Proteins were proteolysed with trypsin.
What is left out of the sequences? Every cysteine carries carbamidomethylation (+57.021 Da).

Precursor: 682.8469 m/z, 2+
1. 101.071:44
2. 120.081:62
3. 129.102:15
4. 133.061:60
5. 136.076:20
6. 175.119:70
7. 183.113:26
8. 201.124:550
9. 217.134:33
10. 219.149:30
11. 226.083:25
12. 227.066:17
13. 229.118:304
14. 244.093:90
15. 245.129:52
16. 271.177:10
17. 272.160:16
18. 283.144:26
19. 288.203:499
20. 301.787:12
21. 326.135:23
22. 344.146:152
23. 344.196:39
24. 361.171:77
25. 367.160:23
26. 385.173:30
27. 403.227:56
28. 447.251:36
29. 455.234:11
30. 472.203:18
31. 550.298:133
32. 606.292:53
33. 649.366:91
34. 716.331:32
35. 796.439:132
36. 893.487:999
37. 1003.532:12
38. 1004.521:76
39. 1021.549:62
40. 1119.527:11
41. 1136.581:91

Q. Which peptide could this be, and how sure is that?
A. DLDQPFVFDIR (99%)

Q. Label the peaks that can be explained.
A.
m/z 101.071: immonium Q
m/z 120.081: immonium F
m/z 175.119: y(1)+
m/z 201.124: a(2)+
m/z 217.134: int(PF-CO)
m/z 229.118: b(2)+
m/z 244.093: int(DQ)
m/z 245.129: int(PF)
m/z 271.177: y(2)-NH3+
m/z 288.203: y(2)+
m/z 326.135: b(3)-H2O+
m/z 344.146: b(3)+
m/z 344.196: int(PFV)
m/z 403.227: y(3)+
m/z 447.251: y(7)++
m/z 472.203: b(4)+
m/z 550.298: y(4)+
m/z 606.292: int(PFVFD)
m/z 649.366: y(5)+
m/z 716.331: b(6)+
m/z 796.439: y(6)+
m/z 893.487: y(7)+
m/z 1003.532: y(8)-H2O+
m/z 1004.521: y(8)-NH3+
m/z 1021.549: y(8)+
m/z 1136.581: y(9)+